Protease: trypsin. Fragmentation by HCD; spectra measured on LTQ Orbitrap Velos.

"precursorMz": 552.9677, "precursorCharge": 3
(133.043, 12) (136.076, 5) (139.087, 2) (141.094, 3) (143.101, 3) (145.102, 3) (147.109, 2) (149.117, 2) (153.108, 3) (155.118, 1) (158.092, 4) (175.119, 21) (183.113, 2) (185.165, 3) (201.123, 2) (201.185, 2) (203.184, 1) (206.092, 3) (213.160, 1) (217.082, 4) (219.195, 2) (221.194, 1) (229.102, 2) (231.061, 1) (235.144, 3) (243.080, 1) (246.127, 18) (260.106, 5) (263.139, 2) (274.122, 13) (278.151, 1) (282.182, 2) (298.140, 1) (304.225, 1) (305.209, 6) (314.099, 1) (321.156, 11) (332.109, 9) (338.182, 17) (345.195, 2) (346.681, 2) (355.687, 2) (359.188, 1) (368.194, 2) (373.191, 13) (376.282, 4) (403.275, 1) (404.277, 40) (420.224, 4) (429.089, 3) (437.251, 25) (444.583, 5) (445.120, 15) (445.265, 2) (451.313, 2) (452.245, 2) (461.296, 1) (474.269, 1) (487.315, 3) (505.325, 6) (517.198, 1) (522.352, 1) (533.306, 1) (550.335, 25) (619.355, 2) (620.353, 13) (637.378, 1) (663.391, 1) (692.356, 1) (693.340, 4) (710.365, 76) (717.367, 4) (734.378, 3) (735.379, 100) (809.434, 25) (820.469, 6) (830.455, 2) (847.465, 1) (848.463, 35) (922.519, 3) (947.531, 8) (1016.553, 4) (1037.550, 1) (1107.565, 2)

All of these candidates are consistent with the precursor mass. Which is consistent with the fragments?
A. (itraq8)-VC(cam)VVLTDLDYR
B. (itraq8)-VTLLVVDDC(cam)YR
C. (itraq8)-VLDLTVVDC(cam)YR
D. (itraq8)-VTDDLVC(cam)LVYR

D, which is (itraq8)-VTDDLVC(cam)LVYR.

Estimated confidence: very strong, 99%
Fragment ions: 133.043 is imm(C(cam)), 136.076 is imm(Y), 158.092 is y1-NH3, 175.119 is y1, 185.165 is int. LV-CO, 213.160 is int. LV, 217.082 is int. TD, 231.061 is int. DD, 235.144 is int. VY-CO, 246.127 is int. C(cam)L-CO, 260.106 is int. VC(cam), 263.139 is int. VY, 274.122 is int. C(cam)L, 305.209 is cleaved tag, 314.099 is int. TDD-H2O, 321.156 is y2-NH3, 332.109 is int. TDD, 338.182 is y2, 355.687 is y5++, 373.191 is int. LVC(cam), 376.282 is a1, 404.277 is b1, 420.224 is y3-NH3, 437.251 is y3, 487.315 is b2-H2O, 505.325 is b2, 533.306 is y4-NH3, 550.335 is y4, 620.353 is b3, 693.340 is y5-NH3, 710.365 is y5, 717.367 is b4-H2O, 735.379 is b4, 809.434 is y6, 820.469 is a5, 830.455 is b5-H2O, 848.463 is b5, 922.519 is y7, 947.531 is b6, 1037.550 is y8, 1107.565 is b7